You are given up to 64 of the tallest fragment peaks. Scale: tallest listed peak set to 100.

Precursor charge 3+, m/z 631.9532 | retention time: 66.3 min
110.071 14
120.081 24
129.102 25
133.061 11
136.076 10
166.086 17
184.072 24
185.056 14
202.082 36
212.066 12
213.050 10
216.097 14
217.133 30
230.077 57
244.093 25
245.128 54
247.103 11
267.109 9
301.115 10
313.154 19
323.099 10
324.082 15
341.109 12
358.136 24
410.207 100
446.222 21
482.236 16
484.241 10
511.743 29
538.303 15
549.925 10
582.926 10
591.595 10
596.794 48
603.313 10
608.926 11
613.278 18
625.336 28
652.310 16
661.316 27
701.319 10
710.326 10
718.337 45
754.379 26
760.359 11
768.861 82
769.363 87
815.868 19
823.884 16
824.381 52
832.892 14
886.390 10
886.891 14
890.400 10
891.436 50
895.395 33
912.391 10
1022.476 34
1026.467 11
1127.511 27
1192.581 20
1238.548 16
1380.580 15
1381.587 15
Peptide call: NDQTNEGIMHESKPFF
Estimated probability: 99%
Intensity explained: 74%; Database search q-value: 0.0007; From protein: Carbamoyl-phosphate synthase [ammonia], mitochondrial (CPS1, P31327); Protein positions: 357-372; Measured neutral mass: 1892.838 Da; Order not fixed by the main ion series: G7-I8
Interpreted peaks: {"110.071": "imm. H", "120.081": "imm. F", "166.086": "y1", "202.082": "a2", "212.066": "b2-H2O", "213.050": "b2-NH3", "216.097": "internal TN", "217.133": "internal PF-CO", "230.077": "b2", "244.093": "internal DQ", "245.128": "internal PF", "267.109": "internal HE", "301.115": "internal NEG", "313.154": "y2", "341.109": "b3-NH3", "358.136": "b3", "410.207": "y3", "446.222": "y7++", "482.236": "internal HESK", "511.743": "y8++", "538.303": "y4", "596.794": "y10++", "625.336": "y5", "652.310": "y11-H2O++", "661.316": "y11++", "718.337": "y12++", "754.379": "y6", "768.861": "y13++", "769.363": "y13++ 13C", "823.884": "y14-H2O++", "824.381": "y14-NH3++", "832.892": "y14++", "890.400": "y15++", "891.436": "y7", "1022.476": "y8", "1192.581": "y10"}

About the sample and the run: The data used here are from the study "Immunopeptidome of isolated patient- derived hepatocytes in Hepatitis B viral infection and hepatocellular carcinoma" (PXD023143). The sample was prepared from Homo sapiens. The sample: extract: HLA-I bound peptides (immunoprecipitation). The analysis was done without digesting the sample with a protease. MS instrument: Orbitrap Fusion Lumos | fragmentation: HCD.